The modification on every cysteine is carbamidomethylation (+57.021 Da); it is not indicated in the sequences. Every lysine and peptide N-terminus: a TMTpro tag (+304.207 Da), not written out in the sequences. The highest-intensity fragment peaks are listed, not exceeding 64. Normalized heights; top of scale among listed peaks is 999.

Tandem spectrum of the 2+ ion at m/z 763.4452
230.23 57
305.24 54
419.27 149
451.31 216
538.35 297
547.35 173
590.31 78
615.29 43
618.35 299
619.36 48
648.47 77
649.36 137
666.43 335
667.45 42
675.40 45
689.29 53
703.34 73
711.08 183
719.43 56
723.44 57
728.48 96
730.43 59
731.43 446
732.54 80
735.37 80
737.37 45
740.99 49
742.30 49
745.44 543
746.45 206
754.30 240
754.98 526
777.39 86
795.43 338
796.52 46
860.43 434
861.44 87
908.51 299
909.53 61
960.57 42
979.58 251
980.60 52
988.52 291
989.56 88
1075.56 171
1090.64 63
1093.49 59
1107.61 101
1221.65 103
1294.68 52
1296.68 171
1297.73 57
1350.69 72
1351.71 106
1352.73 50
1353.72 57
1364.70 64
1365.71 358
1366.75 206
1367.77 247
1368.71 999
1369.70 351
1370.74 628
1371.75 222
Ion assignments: y1 (451.31) | y2 (538.35) | y3 (666.43) | y4 (795.43) | y5 (908.51) | y6 (979.58) | y7 (1107.61) | b1 (419.27) | b2 (547.35) | b3 (618.35) | b4 (731.43) | b5 (860.43) | b6 (988.52) | b7 (1075.56) | y3-H2O (648.47) | y3-NH3 (649.36) | y4-H2O (777.39) | y7-NH3 (1090.64) | a3 (590.31) | a4 (703.34) | a6 (960.57) | precursor-H2O++ (754.30) | b3 M+1 (619.36) | y3 M+1 (667.45) | b4 M+1 (732.54) | y4 M+1 (796.52) | b5 M+1 (861.44) | y5 M+1 (909.53) | y6 M+1 (980.60) | b6 M+1 (989.56)
Interpretation: NQALEQSK
Match probability: 0.99
PTMs: only the fixed ones | Elemental formula: C53[13C]14H114N14[15N]4O21 | Mass error: +0.1 ppm | Bonds covered: 7 of 7 | Protein match: CWF19-like protein 2 (CWF19L2, Q2TBE0) | Residues: 185-192 | Precursor neutral mass: 1524.876 Da

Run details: In terms of species, the sample is from Homo sapiens. Experimental condition: strain: HEK293; material: streptavidin pulldown of cell lysate; extract: biotinylated proteins (BASU proximity labelling, streptavidin enrichment); mixed conditions: ZIKV sfRNA-BoxB or control RNA motif, Zika virus or mock infection. The protease here was trypsin. Acquired on Q Exactive HF with CID. Fragment tolerance: 0.5 m/z.